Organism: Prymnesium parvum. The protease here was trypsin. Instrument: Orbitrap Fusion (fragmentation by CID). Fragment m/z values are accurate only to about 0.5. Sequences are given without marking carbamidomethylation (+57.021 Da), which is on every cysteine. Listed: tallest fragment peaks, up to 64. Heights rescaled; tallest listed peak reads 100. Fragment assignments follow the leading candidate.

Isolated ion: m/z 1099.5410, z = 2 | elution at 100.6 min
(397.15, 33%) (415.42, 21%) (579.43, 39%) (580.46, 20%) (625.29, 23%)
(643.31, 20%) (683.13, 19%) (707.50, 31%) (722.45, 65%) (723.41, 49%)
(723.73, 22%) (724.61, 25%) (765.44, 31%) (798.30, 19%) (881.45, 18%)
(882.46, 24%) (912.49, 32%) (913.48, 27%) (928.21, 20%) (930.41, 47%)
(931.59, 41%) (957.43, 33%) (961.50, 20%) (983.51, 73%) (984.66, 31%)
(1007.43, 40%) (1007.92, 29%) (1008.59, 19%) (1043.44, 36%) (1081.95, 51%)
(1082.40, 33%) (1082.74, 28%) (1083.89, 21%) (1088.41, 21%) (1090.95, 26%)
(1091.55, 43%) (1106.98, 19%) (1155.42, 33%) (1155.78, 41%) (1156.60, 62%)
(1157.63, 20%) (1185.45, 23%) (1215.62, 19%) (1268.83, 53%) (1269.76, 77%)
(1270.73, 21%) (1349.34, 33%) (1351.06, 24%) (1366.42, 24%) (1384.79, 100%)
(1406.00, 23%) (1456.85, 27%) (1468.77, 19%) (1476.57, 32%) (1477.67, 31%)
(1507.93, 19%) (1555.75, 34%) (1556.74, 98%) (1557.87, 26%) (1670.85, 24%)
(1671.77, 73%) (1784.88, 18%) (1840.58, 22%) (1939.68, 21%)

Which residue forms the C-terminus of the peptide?
The residue is lysine (K).

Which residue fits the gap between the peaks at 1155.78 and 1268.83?
With a residue mass of 113.08, leucine or isoleucine (L/I) matches the gap of 113.05.

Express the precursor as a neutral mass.
Subtract 1.00728 from the m/z and multiply the result by 2: 2197.067 Da.

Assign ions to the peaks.
579.43 -> y5, 707.50 -> y6 +K, 983.51 -> y8 +EF, 1155.78 -> y10 +GD, 1268.83 -> y11 +L, 1555.75 -> y14 +GDD, 1670.85 -> y15 +D, 957.43 -> y17(2+) +EI, 1007.43 -> y18(2+) +T, 415.42 -> b4, 643.31 -> b6 +ID, 930.41 -> b9 +GDD, 1043.44 -> b10 +L, 1215.62 -> b12 +GD, 397.15 -> b4-18, 625.29 -> b6-18, 912.49 -> b9-18, 580.46 -> y5+i, 984.66 -> y8+i

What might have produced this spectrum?
LATEIDGDDLGDEFKGYVLK
ID confidence: almost certain

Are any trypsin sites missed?
Missed after K15; count 1.

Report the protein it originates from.
40S ribosomal protein S6 (AB1Y20_010605, A0AB34IP16), residues 32 to 51.

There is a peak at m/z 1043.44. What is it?
Peak at m/z 1043.44, assigned b10: the first 10 residues (LATEIDGDDL), charge 1+.

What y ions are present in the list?
y5, y6, y8, y10, y11, y14, y15, y17 and y18.